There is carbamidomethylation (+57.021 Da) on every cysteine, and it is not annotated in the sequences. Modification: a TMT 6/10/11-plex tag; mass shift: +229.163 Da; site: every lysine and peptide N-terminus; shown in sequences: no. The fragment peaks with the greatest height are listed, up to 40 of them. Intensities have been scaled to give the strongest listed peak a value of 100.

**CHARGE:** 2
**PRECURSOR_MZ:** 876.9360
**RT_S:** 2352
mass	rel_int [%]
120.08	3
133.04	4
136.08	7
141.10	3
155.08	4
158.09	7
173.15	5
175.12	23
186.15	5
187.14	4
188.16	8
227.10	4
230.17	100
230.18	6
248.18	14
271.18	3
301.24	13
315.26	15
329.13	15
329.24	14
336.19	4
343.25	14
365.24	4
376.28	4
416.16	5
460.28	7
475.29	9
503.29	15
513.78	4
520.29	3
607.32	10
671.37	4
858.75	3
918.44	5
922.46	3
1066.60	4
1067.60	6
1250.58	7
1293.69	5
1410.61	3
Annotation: y1 at 175.12, y4 at 520.29, y5 at 607.32, y8 at 922.46, y11 at 1250.58, y12 at 1410.61, b1 at 343.25, b2 at 503.29, b4 at 671.37, b6 at 918.44, y1-17 at 158.09, y2-17 at 271.18, a1 at 315.26, a2 at 475.29, internal CPA at 329.13, internal PACS at 416.16, imm. C(cam) at 133.04, whole tag at 230.17
Peptide call: LCPACSVESMTLR
Match confidence: secure
Mods: only the fixed ones
Elemental formula: C69[13C]4H126N19[15N]O23S3
Calculated monoisotopic mass: 1751.8571 Da
Precursor mass error: +0.2 ppm
Explained intensity: 65%
Source protein: Phosphatidylinositol-specific phospholipase C, X domain containing 2 (Plcxd2, A0ABK0LE24)
Location: 211-223
Organism: Rattus norvegicus
Measured neutral mass: 1751.857 Da
Stretches of unproven order: P3-A4, V7-E8, M10-L12

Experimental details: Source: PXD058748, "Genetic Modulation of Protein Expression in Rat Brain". Sample source (organism): Rattus norvegicus. Recorded for this sample: material: whole brain. Protein cleavage by trypsin. MS instrument: Orbitrap Fusion | fragmentation: HCD.